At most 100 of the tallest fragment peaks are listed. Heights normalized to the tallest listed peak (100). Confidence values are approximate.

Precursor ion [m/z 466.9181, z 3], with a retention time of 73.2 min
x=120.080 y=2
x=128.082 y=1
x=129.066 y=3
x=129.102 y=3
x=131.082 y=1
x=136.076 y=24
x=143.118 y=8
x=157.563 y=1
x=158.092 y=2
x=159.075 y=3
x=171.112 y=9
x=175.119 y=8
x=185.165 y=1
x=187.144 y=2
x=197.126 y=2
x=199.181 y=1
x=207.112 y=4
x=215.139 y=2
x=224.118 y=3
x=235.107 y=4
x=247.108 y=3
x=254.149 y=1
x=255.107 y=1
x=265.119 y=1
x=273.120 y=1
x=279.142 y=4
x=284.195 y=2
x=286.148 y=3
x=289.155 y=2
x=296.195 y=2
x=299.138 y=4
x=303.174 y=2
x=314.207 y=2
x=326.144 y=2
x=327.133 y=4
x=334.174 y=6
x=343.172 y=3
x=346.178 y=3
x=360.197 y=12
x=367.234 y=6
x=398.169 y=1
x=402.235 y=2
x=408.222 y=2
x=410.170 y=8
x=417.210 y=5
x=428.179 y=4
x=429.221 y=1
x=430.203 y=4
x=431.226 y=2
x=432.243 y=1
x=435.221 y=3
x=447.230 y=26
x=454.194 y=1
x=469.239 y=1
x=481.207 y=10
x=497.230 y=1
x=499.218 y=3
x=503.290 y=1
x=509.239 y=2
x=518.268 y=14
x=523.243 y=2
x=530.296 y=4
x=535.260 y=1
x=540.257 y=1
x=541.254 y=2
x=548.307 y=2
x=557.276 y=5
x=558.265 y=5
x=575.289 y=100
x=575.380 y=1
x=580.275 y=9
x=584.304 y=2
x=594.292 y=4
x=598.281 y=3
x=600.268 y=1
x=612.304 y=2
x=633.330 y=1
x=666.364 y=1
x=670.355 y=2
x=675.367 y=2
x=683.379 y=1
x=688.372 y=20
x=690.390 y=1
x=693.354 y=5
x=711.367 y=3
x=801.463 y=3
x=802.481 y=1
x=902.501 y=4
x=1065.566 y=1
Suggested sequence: VAYYTLIGASGQR (confidence 0.99)
Chemical formula: C63H99N17O19
Share of listed intensity explained: 80%
Bond coverage: 11 of 12
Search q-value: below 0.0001
Protein's organism: Homo sapiens
Order taken from the database: V1-A2
Fragment annotation:
129.066 → int. GA
131.082 → int. AS-CO
136.076 → imm. Y
143.118 → a2
158.092 → y1-NH3
159.075 → int. AS
171.112 → b2
175.119 → y1
187.144 → int. TL-CO
197.126 → int. TL-H2O
207.112 → int. AY-CO
215.139 → int. TL
224.118 → y4^2+
235.107 → int. AY
247.108 → int. YT-H2O
255.107 → int. SGQ-H2O
265.119 → int. YT
273.120 → int. SGQ
279.142 → y6-H2O^2+
284.195 → int. LIG
286.148 → y2-NH3
299.138 → int. YY-CO
303.174 → y2
327.133 → int. YY
334.174 → b3
343.172 → y3-NH3
360.197 → y3
398.169 → int. AYY
410.170 → int. YYT-H2O
428.179 → int. YYT
429.221 → y4-H2O
430.203 → y4-NH3
447.230 → y4
497.230 → b4
499.218 → int. AYYT
518.268 → y5
557.276 → y6-H2O
558.265 → y6-NH3
575.289 → y6
580.275 → b5-H2O
598.281 → b5
670.355 → y7-H2O
683.379 → a6
688.372 → y7
693.354 → b6-H2O
711.367 → b6
801.463 → y8
902.501 → y9
1065.566 → y10

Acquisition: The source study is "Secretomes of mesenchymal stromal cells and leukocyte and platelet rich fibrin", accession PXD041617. The sample comes from Homo sapiens. The sample: material: L-PRF conditioned medium; extract: conditioned medium, 3 kDa ultrafiltration. The digestion used trypsin. Acquisition details: instrument LTQ Orbitrap Elite, fragmentation HCD.